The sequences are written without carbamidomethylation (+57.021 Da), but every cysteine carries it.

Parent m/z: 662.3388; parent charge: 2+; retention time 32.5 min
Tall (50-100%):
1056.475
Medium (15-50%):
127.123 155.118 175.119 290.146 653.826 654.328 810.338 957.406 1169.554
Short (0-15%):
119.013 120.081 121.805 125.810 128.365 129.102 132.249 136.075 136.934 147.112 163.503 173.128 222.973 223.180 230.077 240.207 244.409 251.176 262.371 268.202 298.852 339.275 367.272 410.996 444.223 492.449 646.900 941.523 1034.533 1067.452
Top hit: [+26.0157]-KIVFNQYDDR, probability 90%
Monoisotopic mass: 1322.6619 Da | Error: +0.9 ppm | Matched intensity: 82% | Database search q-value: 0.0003 | Protein match: YD repeat protein (Fjoh_2667, A5FDH9) | Protein positions: 1019-1028 | Observed mass: 1322.663 Da
Assigned peaks:
- 120.081: imm. F
- 127.123: a1
- 136.075: imm. Y
- 155.118: b1
- 175.119: y1
- 240.207: a2
- 251.176: b2-NH3
- 268.202: b2
- 290.146: y2
- 339.275: a3
- 367.272: b3
- 653.826: parent-NH3++
- 654.328: parent-NH3++ isotope
- 810.338: y6
- 957.406: y7
- 1034.533: b8
- 1056.475: y8
- 1169.554: y9

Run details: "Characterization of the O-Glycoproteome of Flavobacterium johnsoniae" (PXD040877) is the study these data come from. Sample origin: Flavobacterium johnsoniae UW101. Sample details: strain: UW101; extract: SDS-PAGE gel bands, trypsin digest. Digested with trypsin. Instrument: Orbitrap Fusion Lumos.